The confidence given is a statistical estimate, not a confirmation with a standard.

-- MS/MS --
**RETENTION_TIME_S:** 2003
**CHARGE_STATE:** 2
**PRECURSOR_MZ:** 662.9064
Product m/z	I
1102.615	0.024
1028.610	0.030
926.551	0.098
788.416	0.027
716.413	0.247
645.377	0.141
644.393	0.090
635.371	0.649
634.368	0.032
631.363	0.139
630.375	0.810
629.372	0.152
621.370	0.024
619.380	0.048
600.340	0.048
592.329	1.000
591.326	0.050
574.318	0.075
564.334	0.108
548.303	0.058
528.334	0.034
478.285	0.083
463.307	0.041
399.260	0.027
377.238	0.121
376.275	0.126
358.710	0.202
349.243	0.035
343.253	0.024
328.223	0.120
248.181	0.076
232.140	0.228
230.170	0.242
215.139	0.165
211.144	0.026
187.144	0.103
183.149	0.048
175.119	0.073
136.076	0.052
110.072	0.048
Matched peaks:
- 376.275: y1
- 716.413: y4
- 926.551: y6
- 215.139: b2
- 328.223: b3
- 399.260: b4
- 187.144: a2
- 230.170: cleaved tag
Possible peptides:
* TILAPIPQDK(+229.16) - almost certain, 99%
Modifications: a TMT 6/10/11-plex tag on K10 | Formula: C58[13C]4H106N13[15N]O17 | Monoisotopic mass: 1323.7965 Da | Precursor mass error: +1.3 ppm | Explained intensity: 20% | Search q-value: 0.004

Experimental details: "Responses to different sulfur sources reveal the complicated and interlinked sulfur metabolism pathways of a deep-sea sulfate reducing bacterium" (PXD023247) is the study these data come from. Sampled organism(s): Oceanidesulfovibrio marinus. The digestion used trypsin. For these measurements the instrument was Q Exactive Plus and fragmentation was done by HCD.